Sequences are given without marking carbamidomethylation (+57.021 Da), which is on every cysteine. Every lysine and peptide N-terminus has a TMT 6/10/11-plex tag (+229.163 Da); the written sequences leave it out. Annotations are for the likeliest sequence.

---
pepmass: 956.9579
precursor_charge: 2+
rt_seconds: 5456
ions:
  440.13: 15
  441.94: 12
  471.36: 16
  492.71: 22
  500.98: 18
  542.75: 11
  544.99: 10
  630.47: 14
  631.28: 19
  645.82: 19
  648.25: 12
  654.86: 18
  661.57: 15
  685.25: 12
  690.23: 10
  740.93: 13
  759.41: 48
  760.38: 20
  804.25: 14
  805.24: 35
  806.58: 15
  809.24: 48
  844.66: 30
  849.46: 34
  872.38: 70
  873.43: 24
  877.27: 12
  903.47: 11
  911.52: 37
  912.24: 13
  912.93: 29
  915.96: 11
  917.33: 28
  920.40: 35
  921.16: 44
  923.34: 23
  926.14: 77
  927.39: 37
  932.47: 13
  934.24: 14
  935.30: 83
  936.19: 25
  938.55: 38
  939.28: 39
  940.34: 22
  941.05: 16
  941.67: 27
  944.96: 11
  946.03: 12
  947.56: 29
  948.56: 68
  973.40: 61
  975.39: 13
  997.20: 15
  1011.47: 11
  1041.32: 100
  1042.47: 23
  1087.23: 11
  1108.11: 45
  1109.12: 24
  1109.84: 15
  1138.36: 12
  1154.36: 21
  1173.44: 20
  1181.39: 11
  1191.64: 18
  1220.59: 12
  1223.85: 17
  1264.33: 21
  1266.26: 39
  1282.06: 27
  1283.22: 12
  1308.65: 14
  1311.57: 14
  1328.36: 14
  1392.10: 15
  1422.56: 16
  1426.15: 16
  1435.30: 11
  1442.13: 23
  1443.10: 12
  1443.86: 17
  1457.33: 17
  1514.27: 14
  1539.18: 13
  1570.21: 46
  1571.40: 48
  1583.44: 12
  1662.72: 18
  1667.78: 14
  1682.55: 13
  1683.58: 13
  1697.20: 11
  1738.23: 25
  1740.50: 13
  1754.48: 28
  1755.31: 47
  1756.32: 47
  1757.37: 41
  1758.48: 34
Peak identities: b3 471.36, b4 631.28, b5 759.41, b5 M+1 760.38, y7 809.24, b6 872.38, b6 M+1 873.43, b7 973.40, y9 1041.32, y9 M+1 1042.47, y10 1154.36, b11 1422.56
Possible identities:
1. LGACQITMCGTGMQR 0.99
Mods: only the fixed ones
Chemical formula: C73[13C]4H134N23[15N]O24S4
Calculated mass: 1911.8990 Da
Intensity explained: 19%
Backbone bonds with an ion: 7 of 14
Stretches of unproven order: L1-A3, C9-T11, G12-R15

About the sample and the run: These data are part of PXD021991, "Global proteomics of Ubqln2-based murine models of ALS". The study covers Homo sapiens and Mus musculus. Experimental condition: material: hippocampus; tmt channels: Ubqln2 knockout and wild type littermates mixed; method: TMT10-plex SPS-MS3, Orbitrap Fusion; fraction: 12. Proteolysis was carried out with trypsin. The technique used to fragment the peptides was CID. Fragment masses are of low resolution, good to about 0.5 m/z.